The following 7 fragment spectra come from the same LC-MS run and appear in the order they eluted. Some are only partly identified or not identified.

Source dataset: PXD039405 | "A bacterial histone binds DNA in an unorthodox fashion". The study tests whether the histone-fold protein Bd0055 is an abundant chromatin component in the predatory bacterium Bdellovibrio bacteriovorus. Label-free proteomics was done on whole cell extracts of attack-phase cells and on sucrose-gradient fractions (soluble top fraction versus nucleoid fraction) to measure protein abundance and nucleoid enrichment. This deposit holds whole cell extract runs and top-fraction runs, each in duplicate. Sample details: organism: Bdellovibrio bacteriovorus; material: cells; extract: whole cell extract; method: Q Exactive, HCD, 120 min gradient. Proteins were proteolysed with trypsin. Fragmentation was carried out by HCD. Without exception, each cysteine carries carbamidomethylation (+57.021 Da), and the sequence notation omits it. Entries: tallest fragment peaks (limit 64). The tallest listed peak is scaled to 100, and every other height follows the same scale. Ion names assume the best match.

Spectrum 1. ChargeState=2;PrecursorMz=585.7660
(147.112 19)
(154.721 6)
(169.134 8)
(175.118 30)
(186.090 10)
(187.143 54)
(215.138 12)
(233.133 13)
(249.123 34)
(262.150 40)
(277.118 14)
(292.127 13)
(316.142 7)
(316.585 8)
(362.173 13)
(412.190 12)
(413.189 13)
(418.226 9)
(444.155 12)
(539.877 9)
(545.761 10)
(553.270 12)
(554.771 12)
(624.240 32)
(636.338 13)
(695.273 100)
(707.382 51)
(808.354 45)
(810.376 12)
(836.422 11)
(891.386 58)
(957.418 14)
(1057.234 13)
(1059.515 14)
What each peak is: 175.118 is y(1) +R, 262.150 is y(2) +S, 624.240 is y(5) +CSD, 695.273 is y(6) +A, 808.354 is y(7) +I, 215.138 is b(2) +TL, 362.173 is b(3) +M(ox), 187.143 is a(2), 553.270 is precursor-CH4SO^2
First choice: TLM(ox)IACSDSR selected as M+1 [0.90]
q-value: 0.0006; Order not fixed by the main ion series: T1-L2, C6-D8

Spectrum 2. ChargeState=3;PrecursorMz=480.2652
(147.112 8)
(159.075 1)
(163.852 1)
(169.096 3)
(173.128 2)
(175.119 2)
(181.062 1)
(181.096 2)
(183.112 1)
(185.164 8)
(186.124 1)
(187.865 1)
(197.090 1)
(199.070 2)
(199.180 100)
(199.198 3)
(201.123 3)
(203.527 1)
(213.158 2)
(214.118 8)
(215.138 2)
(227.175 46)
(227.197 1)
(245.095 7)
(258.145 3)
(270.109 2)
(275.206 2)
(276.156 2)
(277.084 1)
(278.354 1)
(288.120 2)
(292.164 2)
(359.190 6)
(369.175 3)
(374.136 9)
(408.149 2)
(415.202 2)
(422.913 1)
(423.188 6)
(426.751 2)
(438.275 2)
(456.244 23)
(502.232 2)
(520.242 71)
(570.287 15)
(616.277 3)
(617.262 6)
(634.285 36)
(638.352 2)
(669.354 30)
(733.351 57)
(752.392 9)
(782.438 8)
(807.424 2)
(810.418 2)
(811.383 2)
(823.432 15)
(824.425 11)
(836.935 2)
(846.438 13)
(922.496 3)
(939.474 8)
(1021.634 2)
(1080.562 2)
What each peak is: 147.112 is y(1) +K, 275.206 is y(2) +K, 438.275 is y(3) +Y, 638.352 is y(5) +AE, 752.392 is y(6) +N, 823.432 is y(7) +A, 922.496 is y(8) +V, 1080.562 is y(10) +SA, 227.175 is b(2) +LI, 199.180 is a(2), 258.145 is internal SAV, 270.109 is internal ESA-H2O, 288.120 is internal ESA
First choice: LIESAVANAEYKK selected as M+3 [0.90]
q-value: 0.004; Order not fixed by the main ion series: S4-A5, A9-E10

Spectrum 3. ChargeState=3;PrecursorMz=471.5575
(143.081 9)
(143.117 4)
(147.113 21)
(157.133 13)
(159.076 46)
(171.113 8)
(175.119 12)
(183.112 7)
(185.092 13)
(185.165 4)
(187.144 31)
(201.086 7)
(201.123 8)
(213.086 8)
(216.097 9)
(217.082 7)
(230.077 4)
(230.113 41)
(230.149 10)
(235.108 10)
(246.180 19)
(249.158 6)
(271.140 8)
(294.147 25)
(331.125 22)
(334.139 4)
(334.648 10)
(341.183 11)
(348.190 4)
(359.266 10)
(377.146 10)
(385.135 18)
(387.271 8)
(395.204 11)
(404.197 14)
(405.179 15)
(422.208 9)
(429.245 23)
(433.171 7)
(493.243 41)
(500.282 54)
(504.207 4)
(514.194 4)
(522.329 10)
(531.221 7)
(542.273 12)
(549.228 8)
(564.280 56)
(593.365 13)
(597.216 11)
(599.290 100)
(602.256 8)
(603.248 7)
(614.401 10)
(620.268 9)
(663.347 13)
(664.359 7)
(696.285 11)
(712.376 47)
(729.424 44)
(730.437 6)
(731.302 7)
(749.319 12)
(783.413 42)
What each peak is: 147.113 is y(1) +K, 294.147 is y(2) +M(ox), 422.208 is y(3) +Q, 493.243 is y(4) +A, 564.280 is y(5) +A, 663.347 is y(6) +V, 216.097 is b(2) +TN, 331.125 is b(3) +D, 549.228 is b(5) +FA, 620.268 is b(6) +A, 749.319 is b(7) +E, 230.149 is y(2)-CH4SO, 404.197 is y(3)-H2O, 405.179 is y(3)-NH3, 429.245 is y(4)-CH4SO, 500.282 is y(5)-CH4SO, 531.221 is b(5)-H2O, 602.256 is b(6)-H2O, 603.248 is b(6)-NH3, 731.302 is b(7)-H2O, 271.140 is internal AAQ, 334.139 is internal DFA, 377.146 is internal NDF
First choice: TNDFAAEVAAQM(ox)K selected as M+1 [0.99]
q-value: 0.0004; Order not fixed by the main ion series: T1-N2, F4-A5

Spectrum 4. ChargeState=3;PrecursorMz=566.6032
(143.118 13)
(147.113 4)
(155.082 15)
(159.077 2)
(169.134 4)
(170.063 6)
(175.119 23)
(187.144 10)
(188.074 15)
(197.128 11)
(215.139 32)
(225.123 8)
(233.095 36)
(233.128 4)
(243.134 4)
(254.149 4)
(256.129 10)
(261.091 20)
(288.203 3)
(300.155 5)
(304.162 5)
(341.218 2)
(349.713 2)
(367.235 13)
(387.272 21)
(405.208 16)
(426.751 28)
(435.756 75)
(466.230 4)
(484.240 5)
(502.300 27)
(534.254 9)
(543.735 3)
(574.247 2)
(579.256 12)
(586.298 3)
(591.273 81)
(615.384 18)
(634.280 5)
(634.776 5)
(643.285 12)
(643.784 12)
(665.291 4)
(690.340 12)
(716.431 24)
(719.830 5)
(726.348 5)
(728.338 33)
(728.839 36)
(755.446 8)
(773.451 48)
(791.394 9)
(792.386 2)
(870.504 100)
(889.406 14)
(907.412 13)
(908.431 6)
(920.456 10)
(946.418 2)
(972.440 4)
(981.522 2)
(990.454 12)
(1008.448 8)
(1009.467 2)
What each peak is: 175.119 is y(1) +R, 304.162 is y(2) +E, 405.208 is y(3) +T, 534.254 is y(4) +E, 591.273 is y(5) +G, 690.340 is y(6) +V, 791.394 is y(7) +T, 543.735 is y(10)^2 +ASD(na), 579.256 is y(11)^2 +A, 643.285 is y(12)^2 +Q, 728.338 is y(14)^2 +GI, 243.134 is b(2) +EL, 300.155 is b(3) +G, 907.412 is b(9), 574.247 is y(5)-NH3, 634.280 is y(12)-H2O^2, 634.776 is y(12)-NH3^2, 719.830 is y(14)-NH3^2, 225.123 is b(2)-H2O, 889.406 is b(9)-H2O, 990.454 is b(10)-H2O, 215.139 is a(2), 643.784 is y(12)^2 isotope, 728.839 is y(14)^2 isotope
First choice: ELGIQAASDTVGETER + a sodium ion in place of a proton (+21.982 Da) (site open) [0.90]

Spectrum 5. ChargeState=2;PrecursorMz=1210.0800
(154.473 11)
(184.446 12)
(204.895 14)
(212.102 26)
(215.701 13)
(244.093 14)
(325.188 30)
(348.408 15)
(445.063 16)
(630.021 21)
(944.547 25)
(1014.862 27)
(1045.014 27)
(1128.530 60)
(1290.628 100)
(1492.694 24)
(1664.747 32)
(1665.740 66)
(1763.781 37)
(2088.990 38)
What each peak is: 1290.628 is y(11), 1492.694 is y(13) +SD, 1664.747 is y(15) +GD, 1763.781 is y(16) +V, 1128.530 is b(11), 212.102 is internal PN, 244.093 is internal EN, 325.188 is internal PNI, 1665.740 is y(15) isotope
First choice: DSKPNIVGDSDPASQQENEFLK selected as M+1 [0.60]

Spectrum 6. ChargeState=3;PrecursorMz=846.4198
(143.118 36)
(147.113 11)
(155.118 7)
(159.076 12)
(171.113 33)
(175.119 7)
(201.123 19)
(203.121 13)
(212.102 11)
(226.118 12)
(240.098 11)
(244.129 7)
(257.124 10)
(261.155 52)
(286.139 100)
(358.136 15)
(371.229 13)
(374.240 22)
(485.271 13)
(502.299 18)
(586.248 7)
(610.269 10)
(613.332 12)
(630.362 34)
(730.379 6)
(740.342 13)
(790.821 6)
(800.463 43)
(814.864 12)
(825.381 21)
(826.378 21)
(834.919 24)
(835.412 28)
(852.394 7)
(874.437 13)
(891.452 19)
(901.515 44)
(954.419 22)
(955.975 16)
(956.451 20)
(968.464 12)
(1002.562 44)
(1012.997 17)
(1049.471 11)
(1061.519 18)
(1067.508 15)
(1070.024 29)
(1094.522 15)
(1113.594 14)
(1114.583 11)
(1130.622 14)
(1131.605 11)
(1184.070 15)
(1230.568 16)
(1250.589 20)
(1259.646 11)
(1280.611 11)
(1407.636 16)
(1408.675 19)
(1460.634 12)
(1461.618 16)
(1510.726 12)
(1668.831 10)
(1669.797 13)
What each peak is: 147.113 is y(1) +K, 261.155 is y(2) +N, 374.240 is y(3) +I, 502.299 is y(4) +Q, 630.362 is y(5) +Q, 800.463 is y(7) +GI, 901.515 is y(8) +T, 1002.562 is y(9) +T, 1130.622 is y(10) +Q, 1510.726 is y(14), 1668.831 is y(16) +SA, 834.919 is y(16)^2, 891.452 is y(17)^2 +I, 955.975 is y(18)^2 +E, 1012.997 is y(19)^2 +N, 1070.024 is y(20)^2 +N, 1184.070 is y(22)^2 +DL, 171.113 is b(2) +VA, 286.139 is b(3) +D, 1407.636 is b(14), 244.129 is y(2)-NH3, 485.271 is y(4)-NH3, 613.332 is y(5)-NH3, 1113.594 is y(10)-NH3, 1061.519 is y(20)-NH3^2, 143.118 is a(2), 159.076 is internal SA, 201.123 is internal IS, 257.124 is internal QQ, 358.136 is internal NNE
First choice: VADLNNEISAASAEQTTGIQQINK with a sodium ion in place of a proton (+21.982 Da) (unlocalised) [0.90]

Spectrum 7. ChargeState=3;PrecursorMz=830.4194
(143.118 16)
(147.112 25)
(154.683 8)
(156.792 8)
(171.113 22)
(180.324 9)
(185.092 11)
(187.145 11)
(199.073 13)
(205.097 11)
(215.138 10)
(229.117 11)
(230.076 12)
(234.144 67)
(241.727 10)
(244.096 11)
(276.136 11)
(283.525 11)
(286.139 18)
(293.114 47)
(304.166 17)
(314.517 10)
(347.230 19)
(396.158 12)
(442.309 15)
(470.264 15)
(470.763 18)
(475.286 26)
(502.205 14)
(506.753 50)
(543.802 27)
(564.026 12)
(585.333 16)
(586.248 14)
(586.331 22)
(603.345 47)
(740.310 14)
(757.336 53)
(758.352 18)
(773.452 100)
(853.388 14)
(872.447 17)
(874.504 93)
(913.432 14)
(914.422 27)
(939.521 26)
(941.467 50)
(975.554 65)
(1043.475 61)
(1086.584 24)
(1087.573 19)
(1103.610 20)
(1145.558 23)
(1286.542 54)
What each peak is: 147.112 is y(1) +K, 234.144 is y(2) +S, 347.230 is y(3) +I, 475.286 is y(4) +Q, 603.345 is y(5) +Q, 773.452 is y(7) +GI, 874.504 is y(8) +T, 975.554 is y(9) +T, 1103.610 is y(10) +Q, 171.113 is b(2) +VA, 286.139 is b(3) +D, 757.336 is b(7), 941.467 is b(9) +IA, 585.333 is y(5)-H2O, 1086.584 is y(10)-NH3, 543.802 is y(10)-NH3^2, 740.310 is b(7)-NH3, 853.388 is b(8)-NH3, 143.118 is a(2), 229.117 is internal DL, 230.076 is internal N(deam)N
First choice: VADLN(deam)NEIAAASSEQTTGIQQISK [0.65]; VADLNN(deam)EIAAASSEQTTGIQQISK [0.25]